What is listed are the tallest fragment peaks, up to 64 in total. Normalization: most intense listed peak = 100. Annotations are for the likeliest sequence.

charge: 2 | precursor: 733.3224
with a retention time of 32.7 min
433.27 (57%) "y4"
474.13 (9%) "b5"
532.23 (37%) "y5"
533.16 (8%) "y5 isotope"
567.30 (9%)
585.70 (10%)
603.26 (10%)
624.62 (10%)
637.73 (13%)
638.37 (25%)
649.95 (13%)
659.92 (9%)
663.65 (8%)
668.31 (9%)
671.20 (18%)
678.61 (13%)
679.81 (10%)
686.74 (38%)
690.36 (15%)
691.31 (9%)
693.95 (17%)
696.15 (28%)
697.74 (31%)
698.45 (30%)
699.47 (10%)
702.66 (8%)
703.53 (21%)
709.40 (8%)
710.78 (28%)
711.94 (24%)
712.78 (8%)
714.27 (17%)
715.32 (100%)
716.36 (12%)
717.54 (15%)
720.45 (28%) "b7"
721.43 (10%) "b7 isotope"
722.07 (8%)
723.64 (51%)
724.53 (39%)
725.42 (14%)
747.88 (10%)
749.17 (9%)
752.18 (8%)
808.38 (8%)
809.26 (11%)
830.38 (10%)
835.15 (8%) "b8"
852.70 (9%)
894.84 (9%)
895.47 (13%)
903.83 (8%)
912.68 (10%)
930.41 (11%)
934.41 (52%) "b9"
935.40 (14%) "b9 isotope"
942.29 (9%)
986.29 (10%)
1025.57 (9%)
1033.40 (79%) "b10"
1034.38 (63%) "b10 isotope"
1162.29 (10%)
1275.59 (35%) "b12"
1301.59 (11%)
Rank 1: GDVTTDMDVVEIDG (99%)
Elemental formula: C59H96N14O27S
Calculated mass: 1464.6290 Da
Precursor error: +0.8 ppm
Intensity explained: 32%
Bond coverage: 6 of 13
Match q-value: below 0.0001
Protein: PTS glucose transporter subunit IIA (B2M23_10370, A0AAC9W2Q2)
Organism: Eubacterium limosum
Stretches of unproven order: G1-T5, D6-M7, E11-I12, D13-G14

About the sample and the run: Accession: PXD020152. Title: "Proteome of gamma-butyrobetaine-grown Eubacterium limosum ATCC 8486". Sample: Eubacterium limosum. Conditions of this sample: strain: ATCC 8486; genome: CP019962.1; material: cells; treatment: gamma-butyrobetaine as growth substrate; dose: 50 mM; medium: defined anaerobic low salt medium. Protein cleavage by trypsin. Analysis was carried out on Orbitrap Fusion. Fragment m/z values are accurate only to about 0.5.